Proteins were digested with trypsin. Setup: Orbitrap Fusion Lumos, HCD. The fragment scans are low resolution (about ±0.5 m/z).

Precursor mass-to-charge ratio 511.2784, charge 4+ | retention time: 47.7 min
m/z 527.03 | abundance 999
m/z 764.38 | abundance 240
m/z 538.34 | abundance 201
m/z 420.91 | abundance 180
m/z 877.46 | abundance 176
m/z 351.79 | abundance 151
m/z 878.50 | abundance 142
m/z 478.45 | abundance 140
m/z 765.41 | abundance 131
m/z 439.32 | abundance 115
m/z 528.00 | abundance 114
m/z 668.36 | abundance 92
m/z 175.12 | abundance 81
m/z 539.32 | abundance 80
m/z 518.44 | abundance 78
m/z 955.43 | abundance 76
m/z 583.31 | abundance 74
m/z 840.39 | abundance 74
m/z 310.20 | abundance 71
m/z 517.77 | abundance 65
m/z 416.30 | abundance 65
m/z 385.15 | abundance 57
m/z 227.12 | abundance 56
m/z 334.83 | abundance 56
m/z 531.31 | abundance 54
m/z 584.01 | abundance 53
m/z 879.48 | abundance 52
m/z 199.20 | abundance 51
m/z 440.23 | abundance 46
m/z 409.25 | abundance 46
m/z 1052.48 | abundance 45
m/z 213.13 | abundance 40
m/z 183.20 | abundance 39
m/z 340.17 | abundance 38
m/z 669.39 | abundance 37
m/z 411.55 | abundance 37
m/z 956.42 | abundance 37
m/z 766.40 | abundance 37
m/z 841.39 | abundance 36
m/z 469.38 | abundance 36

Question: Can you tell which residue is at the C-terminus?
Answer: R, that is, arginine.

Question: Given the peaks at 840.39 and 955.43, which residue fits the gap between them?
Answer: The separation is 115.04, consistent with aspartate (D) at residue mass 115.03.

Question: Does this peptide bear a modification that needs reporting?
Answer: The answer is no.

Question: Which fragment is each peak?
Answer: 175.12 [y1]; 310.20 [b3]; 334.83 [y5^2]; 351.79 [y9^3]; 409.25 [b4]; 416.30 [y3]; 420.91 [y7^2 or y11-H2O^3]; 439.32 [b8^2]; 478.45 [y8^2]; 517.77 [y9-H2O^2]; 527.03 [y9^2]; 531.31 [y4]; 538.34 [b5]; 539.32 [b5+i]; 583.31 [y10^2]; 668.36 [y5]; 669.39 [y5+i]; 764.38 [b7]; 840.39 [y7]; 841.39 [y7+i]; 877.46 [b8]; 955.43 [y8]; 956.42 [y8+i]; 1052.48 [y9]

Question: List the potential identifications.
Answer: VPIVEPEILPDGDHDLKR
How sure: confident

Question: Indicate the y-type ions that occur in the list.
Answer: y1, y3, y4, y5, y7, y8, y9 and y10.

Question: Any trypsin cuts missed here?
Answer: Total missed: 1 (after K17).